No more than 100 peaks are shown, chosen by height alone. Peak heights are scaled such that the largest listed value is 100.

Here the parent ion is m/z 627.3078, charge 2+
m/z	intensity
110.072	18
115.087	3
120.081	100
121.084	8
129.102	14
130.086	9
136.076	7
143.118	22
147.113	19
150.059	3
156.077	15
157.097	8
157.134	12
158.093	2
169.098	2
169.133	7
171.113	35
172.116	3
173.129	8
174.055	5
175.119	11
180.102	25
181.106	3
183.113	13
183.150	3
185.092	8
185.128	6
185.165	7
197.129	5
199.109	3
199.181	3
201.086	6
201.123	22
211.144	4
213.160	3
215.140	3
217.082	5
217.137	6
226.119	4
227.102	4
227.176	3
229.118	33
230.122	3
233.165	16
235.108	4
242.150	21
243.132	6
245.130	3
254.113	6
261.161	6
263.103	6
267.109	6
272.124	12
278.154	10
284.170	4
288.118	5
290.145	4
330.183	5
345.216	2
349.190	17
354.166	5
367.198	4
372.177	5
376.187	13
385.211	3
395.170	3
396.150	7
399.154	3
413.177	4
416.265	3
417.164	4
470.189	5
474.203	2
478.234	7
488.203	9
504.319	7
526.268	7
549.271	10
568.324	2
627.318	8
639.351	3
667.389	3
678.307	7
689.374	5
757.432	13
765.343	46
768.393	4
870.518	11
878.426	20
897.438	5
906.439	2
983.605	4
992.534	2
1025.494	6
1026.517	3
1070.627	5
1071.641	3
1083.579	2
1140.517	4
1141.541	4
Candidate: LDFLSEAEAMK
ID confidence: near certain, 99%
Not ruled out: none
Formula: C55H88N12O19S
Calculated monoisotopic mass: 1252.6009 Da
Intensity explained: 42%
Bonds covered: 10 of 10
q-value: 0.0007
Neutral mass: 1252.601 Da
Order not fixed by the main ion series: none
Peak identities: imm(F) 120.081, imm(F)+i 121.084, y1-18 129.102, y1-17 130.086, y1 147.113, a2 201.123, b2 229.118, b2+i 230.122, internal AEA-18 254.113, internal AEA 272.124, y2 278.154, internal SEA 288.118, y3 349.190, b3 376.187, internal SEAE 417.164, y4 478.234, y5 549.271, y6 678.307, y7 765.343, y8 878.426, y9 1025.494, y10 1140.517

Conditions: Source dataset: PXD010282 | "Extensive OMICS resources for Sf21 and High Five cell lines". Species in the dataset: Spodoptera frugiperda and Trichoplusia ni. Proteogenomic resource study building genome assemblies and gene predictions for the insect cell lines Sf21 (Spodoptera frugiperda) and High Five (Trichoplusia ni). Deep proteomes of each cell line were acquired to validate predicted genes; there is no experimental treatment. Sample conditions: strain: Sf21; material: cells; extract: tryptic peptides, high pH reversed-phase prefractionated; method: MaxQuant Andromeda peak list, HCD FTMS. Protein cleavage by trypsin. Where isotope peaks gave a fragment's charge, it was converted to its singly charged m/z.